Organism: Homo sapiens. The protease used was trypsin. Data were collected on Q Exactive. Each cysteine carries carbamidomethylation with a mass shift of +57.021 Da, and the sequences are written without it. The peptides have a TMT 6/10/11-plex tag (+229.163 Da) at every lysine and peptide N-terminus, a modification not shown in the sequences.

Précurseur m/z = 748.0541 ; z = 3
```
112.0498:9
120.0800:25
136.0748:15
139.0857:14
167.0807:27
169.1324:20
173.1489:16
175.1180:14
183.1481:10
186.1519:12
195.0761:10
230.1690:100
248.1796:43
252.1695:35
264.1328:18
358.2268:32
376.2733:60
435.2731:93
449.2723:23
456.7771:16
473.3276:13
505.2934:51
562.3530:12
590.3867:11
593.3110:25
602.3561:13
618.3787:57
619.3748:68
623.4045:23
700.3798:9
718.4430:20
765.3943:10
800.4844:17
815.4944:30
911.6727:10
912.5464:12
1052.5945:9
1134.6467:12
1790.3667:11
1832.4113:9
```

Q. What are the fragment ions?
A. 376.2733 (y1 +K) | 562.3530 (y2 +W) | 619.3748 (y3 +G) | 718.4430 (y4 +V) | 815.4944 (y5 +P) | 912.5464 (y6 +P) | 456.7771 (y6++) | 358.2268 (b1 +Q) | 505.2934 (b2 +F) | 618.3787 (b3 +L) | 800.4844 (b5-H3PO4) | 590.3867 (a3) | 120.0800 (immonium F) | 230.1690 (cleaved tag)

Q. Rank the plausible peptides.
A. QFLIS[+79.9663]PPAS[+79.9663]PPVGWK (prob. 0.99)

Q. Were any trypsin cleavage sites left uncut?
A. Missed sites: 0.

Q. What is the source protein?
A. Calcipressin-1 (RCAN1, P53805), residues 159 to 173; it is shared, with other genes numbering 1.